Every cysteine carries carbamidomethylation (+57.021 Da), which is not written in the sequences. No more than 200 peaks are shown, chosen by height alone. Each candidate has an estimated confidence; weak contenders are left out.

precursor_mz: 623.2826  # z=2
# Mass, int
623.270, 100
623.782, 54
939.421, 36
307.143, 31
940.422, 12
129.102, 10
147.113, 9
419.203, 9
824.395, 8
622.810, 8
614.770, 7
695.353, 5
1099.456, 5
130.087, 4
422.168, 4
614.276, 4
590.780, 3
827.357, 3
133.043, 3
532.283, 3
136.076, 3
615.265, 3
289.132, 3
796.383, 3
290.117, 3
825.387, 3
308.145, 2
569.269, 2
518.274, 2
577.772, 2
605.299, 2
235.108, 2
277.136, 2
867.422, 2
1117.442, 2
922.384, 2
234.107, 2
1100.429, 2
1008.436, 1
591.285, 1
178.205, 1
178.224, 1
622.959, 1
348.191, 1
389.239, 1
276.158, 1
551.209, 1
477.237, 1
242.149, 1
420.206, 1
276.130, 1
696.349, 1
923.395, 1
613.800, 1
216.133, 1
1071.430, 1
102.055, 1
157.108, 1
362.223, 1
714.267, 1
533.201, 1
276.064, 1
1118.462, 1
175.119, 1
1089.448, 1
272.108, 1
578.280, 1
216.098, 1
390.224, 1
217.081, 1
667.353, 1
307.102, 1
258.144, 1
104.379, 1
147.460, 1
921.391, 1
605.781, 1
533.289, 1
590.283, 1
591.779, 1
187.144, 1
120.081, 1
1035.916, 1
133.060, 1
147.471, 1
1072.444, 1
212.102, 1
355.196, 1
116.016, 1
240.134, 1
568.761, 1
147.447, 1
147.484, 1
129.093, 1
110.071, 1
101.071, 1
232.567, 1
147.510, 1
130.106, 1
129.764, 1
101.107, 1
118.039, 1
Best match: RFDLYEDCK (99%)
Modifications: only the fixed ones; Precursor error: +0.9 ppm; Cleavages seen: 7 of 8; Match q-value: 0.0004; Neutral mass: 1244.551 Da; Order not fixed by the main ion series: F2-D3
Annotated peaks:
101.107	immonium K
102.055	immonium E
120.081	immonium F
129.102	y1-H2O
130.087	y1-NH3
130.106	y1-H2O 13C
133.043	immonium C(cam)
136.076	immonium Y
147.113	y1
276.064	DC internal
289.132	y2-H2O
290.117	y2-NH3
307.143	y2
308.145	y2 13C
419.203	b3
420.206	b3 13C
422.168	y3
532.283	b4
533.201	y4-H2O
533.289	b4 13C
551.209	y4
614.276	parent-H2O^2
614.770	parent-NH3^2
615.265	parent-NH3^2 13C
667.353	a5
695.353	b5
696.349	b5 13C
714.267	y5
824.395	b6
825.387	b6 13C
827.357	y6
921.391	b7-H2O
922.384	b7-NH3
923.395	b7-NH3 13C
939.421	b7
940.422	b7 13C
1071.430	y8-H2O
1072.444	y8-H2O 13C
1089.448	y8
1099.456	b8

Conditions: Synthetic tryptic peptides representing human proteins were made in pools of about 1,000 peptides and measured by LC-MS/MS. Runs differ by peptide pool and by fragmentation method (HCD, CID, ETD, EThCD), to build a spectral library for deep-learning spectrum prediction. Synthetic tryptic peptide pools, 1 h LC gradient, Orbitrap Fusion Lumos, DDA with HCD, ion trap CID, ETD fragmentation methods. Sample conditions: run type: standard; material: synthetic tryptic peptide pool. The experiment used HCD for fragmentation. These are synthetic peptides, not a digest.